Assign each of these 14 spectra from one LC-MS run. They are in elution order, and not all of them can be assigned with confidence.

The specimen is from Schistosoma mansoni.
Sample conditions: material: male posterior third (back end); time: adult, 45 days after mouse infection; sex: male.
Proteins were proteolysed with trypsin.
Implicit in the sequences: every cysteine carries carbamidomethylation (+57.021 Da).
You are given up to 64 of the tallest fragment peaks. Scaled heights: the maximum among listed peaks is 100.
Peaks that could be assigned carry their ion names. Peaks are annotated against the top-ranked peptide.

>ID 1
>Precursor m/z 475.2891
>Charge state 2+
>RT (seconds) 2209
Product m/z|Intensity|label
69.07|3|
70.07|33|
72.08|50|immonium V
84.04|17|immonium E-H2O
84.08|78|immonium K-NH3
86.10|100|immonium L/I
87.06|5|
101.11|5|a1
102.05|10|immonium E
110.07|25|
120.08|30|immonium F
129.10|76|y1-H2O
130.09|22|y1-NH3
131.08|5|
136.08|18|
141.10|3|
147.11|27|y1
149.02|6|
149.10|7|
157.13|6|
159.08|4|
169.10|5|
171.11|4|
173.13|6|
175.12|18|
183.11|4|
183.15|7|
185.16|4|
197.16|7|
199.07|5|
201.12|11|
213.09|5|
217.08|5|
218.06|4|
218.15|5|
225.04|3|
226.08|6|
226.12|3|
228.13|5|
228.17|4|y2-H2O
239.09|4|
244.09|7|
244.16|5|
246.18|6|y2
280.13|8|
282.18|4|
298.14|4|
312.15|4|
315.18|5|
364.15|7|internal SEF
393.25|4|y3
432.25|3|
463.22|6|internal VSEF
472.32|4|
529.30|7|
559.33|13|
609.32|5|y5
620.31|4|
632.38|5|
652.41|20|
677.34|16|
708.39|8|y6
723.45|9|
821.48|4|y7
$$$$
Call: KLVSEFVK [0.99]

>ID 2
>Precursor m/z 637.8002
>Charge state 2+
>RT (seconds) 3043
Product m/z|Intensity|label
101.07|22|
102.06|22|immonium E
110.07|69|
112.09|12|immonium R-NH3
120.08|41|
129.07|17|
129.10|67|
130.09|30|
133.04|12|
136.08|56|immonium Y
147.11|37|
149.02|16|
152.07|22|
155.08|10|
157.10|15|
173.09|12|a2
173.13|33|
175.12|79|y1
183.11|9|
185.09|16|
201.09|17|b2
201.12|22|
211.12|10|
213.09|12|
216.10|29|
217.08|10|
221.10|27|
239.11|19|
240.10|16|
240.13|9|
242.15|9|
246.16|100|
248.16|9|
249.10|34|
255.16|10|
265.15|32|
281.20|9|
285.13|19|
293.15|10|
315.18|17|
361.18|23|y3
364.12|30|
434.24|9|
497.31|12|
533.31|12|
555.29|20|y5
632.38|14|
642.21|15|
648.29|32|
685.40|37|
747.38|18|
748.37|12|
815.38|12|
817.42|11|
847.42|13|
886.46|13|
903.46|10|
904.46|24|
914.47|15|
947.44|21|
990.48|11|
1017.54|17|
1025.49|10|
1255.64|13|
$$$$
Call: AENYEIPPADR [0.90]

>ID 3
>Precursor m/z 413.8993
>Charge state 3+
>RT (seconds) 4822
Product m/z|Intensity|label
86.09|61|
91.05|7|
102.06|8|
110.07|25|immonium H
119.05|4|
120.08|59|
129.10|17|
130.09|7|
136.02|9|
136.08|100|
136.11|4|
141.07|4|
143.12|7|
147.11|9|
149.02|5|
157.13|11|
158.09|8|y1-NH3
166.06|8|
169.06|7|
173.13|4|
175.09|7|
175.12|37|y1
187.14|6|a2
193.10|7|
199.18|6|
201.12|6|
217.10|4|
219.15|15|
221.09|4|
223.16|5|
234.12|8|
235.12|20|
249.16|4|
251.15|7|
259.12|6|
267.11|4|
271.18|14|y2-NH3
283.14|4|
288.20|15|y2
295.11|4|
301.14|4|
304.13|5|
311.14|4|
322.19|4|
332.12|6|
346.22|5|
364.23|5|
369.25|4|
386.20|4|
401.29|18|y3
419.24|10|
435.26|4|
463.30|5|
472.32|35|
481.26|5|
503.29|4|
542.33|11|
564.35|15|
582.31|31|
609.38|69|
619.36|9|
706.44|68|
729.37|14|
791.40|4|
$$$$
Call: TIMQHIDLLR [0.65]; another sequence or form [0.35]

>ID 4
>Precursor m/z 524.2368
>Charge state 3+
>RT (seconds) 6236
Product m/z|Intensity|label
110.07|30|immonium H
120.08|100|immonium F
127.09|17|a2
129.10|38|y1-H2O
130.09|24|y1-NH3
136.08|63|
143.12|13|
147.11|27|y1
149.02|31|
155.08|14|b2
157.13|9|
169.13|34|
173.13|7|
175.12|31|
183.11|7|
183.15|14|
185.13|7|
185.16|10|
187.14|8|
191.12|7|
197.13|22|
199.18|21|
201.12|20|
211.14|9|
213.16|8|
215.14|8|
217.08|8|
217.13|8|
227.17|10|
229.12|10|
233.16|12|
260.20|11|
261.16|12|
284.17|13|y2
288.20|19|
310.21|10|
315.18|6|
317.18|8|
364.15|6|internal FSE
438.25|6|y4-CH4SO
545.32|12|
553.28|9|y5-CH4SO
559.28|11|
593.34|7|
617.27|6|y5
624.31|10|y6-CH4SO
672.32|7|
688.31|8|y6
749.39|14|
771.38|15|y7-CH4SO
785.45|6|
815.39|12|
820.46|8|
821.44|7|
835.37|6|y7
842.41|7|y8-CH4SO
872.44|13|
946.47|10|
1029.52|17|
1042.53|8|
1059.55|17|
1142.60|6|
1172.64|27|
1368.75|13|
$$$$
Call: GPFSEFAFADAM(ox)HK [0.90]

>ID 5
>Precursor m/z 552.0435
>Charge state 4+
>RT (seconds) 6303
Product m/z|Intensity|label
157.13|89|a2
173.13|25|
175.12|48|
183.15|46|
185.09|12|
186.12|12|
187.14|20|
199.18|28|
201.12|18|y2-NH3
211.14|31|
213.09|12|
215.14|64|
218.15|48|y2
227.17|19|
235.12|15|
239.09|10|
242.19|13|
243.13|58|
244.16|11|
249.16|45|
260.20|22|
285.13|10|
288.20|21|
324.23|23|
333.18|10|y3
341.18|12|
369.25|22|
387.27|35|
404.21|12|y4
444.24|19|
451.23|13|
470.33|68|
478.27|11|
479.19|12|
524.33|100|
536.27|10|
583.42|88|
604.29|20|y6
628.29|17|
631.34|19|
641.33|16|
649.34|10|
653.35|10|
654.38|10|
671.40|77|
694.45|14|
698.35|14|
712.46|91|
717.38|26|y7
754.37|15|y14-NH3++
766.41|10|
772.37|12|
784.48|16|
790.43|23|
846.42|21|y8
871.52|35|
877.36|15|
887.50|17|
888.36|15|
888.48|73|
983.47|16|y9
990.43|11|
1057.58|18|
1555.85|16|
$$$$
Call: AIPDKGVNSIINHELAEADAK [0.90]

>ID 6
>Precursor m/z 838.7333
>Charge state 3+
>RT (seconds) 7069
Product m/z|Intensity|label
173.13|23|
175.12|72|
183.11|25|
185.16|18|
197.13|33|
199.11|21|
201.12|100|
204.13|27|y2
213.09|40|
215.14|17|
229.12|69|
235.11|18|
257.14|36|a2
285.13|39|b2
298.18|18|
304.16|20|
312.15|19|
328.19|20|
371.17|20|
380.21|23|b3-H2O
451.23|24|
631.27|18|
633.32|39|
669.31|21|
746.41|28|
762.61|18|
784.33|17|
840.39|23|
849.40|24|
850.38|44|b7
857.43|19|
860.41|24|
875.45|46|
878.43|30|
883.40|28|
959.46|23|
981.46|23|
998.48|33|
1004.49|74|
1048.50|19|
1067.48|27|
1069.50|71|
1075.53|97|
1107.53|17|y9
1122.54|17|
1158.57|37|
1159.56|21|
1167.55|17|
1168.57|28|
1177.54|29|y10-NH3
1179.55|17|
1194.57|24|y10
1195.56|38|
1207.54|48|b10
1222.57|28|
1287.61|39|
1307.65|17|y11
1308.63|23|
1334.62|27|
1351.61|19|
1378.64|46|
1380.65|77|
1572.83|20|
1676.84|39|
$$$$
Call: HFLEAHDLEDISEERFNEVGK [0.90]

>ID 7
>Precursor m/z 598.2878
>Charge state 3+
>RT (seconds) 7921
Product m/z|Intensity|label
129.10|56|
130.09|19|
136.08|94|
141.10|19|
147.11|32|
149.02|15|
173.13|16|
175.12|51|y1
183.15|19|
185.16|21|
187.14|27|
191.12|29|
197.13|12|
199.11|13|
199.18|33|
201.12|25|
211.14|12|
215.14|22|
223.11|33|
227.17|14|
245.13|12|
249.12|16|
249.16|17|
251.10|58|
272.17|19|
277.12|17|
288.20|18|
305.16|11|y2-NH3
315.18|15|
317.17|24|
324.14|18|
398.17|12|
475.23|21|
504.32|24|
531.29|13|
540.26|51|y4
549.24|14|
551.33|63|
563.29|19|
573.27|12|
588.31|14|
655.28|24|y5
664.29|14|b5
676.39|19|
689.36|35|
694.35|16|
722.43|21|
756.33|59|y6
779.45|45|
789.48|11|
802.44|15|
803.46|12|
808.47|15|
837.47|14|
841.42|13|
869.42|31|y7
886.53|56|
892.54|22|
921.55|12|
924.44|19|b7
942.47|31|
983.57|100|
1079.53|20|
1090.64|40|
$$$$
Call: KFNNCFLITDSMFR [0.90]

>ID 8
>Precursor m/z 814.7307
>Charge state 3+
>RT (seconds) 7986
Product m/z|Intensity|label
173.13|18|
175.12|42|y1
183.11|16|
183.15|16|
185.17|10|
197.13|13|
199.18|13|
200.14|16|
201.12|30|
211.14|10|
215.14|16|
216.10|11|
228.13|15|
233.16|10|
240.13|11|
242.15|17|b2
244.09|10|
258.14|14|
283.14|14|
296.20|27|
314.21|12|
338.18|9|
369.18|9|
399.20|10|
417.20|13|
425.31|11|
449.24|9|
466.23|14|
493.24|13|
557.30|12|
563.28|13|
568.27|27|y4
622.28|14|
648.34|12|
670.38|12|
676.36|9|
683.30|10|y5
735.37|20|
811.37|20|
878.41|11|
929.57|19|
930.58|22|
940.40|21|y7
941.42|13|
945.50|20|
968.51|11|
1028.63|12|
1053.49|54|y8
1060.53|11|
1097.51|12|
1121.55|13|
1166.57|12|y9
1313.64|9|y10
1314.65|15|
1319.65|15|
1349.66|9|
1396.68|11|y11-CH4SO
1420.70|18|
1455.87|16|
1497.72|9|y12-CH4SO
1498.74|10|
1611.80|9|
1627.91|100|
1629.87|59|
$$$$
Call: LQQLFNHTM(ox)FILEQDEYTR [0.98]

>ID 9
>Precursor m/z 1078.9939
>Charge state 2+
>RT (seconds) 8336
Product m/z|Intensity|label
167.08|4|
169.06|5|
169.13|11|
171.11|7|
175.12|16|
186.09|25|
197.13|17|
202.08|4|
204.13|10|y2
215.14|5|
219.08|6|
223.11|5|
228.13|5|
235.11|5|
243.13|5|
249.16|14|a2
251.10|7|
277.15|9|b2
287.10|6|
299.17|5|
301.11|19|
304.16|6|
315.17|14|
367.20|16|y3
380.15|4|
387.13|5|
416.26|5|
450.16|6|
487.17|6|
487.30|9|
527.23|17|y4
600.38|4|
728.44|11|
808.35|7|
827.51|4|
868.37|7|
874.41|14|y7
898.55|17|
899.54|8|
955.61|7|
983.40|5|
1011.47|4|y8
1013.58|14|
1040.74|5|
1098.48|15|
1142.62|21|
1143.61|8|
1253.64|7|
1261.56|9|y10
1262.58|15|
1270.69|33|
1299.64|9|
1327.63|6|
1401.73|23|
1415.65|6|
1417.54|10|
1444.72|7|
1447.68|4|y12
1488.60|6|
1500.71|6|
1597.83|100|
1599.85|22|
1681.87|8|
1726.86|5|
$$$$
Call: LYGNDFSVYSHSFLCYGK [0.90]

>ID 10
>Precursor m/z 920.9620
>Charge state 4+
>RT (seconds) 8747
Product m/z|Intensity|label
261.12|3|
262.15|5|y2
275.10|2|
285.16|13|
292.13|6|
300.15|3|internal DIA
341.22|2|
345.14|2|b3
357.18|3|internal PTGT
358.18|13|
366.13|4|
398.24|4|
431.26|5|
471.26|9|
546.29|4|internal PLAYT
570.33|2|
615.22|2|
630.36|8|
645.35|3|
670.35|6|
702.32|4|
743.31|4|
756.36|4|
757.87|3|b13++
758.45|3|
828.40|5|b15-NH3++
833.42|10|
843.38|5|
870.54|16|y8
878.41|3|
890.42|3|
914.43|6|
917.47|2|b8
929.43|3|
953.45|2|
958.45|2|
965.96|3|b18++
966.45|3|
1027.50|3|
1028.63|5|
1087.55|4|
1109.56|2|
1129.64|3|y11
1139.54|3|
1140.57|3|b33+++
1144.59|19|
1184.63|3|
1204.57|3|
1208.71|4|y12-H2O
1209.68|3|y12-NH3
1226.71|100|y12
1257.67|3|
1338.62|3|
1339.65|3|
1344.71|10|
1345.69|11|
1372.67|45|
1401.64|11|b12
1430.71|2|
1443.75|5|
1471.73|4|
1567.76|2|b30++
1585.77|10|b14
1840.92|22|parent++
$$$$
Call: NTEKPLAYTHMDIASSNGPCPGIPTGTPILTLASR [0.90]

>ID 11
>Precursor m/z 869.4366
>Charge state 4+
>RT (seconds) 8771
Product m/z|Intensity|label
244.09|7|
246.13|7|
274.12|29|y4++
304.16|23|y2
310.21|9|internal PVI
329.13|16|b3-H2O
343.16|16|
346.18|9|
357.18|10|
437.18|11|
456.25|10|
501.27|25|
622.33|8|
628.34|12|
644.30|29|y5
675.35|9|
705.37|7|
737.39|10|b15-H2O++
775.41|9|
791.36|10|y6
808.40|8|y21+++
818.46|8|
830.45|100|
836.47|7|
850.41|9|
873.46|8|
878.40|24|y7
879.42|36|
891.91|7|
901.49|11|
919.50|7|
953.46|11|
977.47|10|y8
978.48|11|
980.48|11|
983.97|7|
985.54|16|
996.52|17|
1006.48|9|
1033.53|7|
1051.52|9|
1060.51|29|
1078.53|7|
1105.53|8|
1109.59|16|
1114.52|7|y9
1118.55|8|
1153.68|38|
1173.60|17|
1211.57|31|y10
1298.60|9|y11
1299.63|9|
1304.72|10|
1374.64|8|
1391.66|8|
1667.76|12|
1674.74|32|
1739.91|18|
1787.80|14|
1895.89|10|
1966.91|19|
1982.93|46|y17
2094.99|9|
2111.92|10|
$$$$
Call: VSCPVIGGHSGITILPVISQCSPHVSFPQDER via the M+1 peak [0.90]

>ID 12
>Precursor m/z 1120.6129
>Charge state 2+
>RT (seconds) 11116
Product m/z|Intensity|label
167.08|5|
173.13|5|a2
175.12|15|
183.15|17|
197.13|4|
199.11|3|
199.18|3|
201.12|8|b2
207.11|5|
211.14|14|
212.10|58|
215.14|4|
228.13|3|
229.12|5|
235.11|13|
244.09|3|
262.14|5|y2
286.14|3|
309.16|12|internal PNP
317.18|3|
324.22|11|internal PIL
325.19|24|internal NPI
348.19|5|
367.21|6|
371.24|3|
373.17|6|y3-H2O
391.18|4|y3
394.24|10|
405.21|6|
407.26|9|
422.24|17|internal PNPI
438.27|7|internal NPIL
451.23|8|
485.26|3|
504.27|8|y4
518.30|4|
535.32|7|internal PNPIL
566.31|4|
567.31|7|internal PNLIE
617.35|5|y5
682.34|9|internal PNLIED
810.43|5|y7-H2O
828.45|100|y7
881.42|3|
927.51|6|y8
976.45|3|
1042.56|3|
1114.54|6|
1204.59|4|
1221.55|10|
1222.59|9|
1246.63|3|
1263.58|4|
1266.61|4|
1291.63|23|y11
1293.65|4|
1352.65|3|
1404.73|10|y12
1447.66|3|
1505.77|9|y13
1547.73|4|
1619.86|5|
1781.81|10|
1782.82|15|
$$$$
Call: VTPNPILTLSYNVPNLIEDK [0.99]

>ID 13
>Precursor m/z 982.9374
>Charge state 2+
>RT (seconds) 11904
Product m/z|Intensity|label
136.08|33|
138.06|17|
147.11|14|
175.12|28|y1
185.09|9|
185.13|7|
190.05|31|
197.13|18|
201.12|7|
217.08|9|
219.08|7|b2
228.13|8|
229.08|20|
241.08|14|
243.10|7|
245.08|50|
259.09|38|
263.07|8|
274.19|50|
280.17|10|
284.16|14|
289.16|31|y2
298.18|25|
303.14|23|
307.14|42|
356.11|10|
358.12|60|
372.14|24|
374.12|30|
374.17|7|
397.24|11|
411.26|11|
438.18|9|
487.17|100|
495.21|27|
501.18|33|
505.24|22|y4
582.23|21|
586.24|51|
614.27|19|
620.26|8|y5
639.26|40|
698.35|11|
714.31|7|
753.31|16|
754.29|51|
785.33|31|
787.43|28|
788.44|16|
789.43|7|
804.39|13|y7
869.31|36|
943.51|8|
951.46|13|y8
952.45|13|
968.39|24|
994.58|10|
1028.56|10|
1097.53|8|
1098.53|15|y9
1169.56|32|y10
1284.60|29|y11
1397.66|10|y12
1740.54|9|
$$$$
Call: AM(ox)DSFLDAFFALDTDNR [0.90]

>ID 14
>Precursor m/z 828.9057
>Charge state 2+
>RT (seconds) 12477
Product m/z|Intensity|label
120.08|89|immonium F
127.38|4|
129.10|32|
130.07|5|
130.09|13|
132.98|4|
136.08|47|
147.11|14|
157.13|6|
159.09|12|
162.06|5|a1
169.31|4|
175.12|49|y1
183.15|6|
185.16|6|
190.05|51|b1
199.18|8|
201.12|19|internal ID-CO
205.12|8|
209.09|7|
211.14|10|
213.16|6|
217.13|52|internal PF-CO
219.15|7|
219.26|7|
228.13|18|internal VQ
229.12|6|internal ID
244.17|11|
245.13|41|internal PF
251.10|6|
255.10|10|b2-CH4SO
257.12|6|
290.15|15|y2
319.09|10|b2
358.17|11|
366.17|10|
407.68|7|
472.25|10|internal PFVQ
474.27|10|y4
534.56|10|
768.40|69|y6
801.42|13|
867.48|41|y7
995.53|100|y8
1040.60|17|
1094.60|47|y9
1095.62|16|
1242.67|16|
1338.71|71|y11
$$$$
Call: (ac)-M(ox)EPFVQVFFAIDR [0.99]